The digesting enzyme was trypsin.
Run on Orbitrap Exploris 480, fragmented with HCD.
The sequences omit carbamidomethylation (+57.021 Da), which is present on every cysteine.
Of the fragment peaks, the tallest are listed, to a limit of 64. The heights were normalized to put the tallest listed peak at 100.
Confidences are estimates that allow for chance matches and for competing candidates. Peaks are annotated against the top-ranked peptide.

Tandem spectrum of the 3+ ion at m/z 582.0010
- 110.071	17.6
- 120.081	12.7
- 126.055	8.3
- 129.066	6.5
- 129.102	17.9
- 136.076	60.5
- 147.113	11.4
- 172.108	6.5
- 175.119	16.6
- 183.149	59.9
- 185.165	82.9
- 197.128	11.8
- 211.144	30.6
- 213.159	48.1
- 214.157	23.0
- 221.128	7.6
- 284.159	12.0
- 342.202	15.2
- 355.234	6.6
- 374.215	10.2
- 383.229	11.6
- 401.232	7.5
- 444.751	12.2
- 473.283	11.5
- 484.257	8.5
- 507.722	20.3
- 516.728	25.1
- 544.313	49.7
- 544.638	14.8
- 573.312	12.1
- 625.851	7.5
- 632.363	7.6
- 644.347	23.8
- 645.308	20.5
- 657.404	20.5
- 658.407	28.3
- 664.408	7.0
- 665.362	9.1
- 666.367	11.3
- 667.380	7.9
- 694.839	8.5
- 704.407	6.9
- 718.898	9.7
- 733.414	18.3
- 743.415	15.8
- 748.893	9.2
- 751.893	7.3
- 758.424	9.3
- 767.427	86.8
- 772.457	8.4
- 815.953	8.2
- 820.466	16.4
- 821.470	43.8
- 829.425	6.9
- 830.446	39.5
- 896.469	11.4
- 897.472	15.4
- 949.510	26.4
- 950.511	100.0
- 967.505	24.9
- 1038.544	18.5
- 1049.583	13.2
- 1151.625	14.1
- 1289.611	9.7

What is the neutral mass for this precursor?
The neutral mass is 1742.981 Da, from (m/z − 1.00728) × 3.

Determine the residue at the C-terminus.
R, arginine.

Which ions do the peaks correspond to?
y1 +R (175.119), y5 (573.312), y6 +A (644.347), y7 +V (743.415), y8 +S (830.446), y9 +H (967.505), y9²⁺ (484.257), y10 +A (1038.544), y11 +L (1151.625), y12²⁺ +V (625.851), y14²⁺ +SV (718.898), y15²⁺ +P (767.427), y16²⁺ +P (815.953), b2 +LP (211.144), y15-H2O²⁺ (758.424), a2 (183.149), internal PSV (284.159), internal PSVV (383.229), imm H (110.071)

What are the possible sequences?
LPPSVVLAHSVAVNANR, probability 99%
Looks chimeric with: IVEYLAVQAR/2 at m/z 581.33, with b2 (213.159), b3 (342.202), y3 (374.215), y4 (473.283), y6 (657.404), y7 (820.466), y8 (949.510)